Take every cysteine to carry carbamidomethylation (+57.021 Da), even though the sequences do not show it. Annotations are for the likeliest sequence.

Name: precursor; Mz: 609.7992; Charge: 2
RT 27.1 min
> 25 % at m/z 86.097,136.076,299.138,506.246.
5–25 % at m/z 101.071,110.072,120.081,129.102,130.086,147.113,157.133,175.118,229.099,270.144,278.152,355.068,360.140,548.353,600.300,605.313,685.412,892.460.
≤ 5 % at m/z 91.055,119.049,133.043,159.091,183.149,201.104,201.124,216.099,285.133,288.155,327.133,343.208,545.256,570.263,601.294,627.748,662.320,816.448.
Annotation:
- y1, 147.113
- y2, 278.152
- y4, 506.246
- y5, 605.313
- y8, 892.460
- b2, 327.133
- y1-H2O, 129.102
- y1-NH3, 130.086
- a2, 299.138
- PM-CO internal, 201.104
- TV internal, 201.124
- PM internal, 229.099
- STV-H2O internal, 270.144
- STV internal, 288.155
- PMM internal, 360.140
- immonium Y, 136.076
Best candidate: YYSTVVPMMK [99%]
Mods: none
Elemental formula: C56H87N11O15S2
Share of listed intensity explained: 64%
Bond coverage: 5 of 9
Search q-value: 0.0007
Protein: Karyopherin beta (PF3D7_0524000, Q8I3M5)
Residues: 554-563
Taxon: Plasmodium falciparum
Stretches of unproven order: S3-V5, P7-M8

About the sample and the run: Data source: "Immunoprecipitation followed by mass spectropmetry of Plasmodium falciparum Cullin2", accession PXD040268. The sample was obtained from Plasmodium falciparum 3D7. Recorded for this sample: material: asexual blood-stage parasites (saponin-isolated); genotype: PfCullin-2-cDDHA knock-in (HA-tagged); treatment: bait PfCullin-2-HA; extract: anti-HA immunoprecipitate. Enzyme used for proteolysis: trypsin. Instrument: Q Exactive HF, HCD.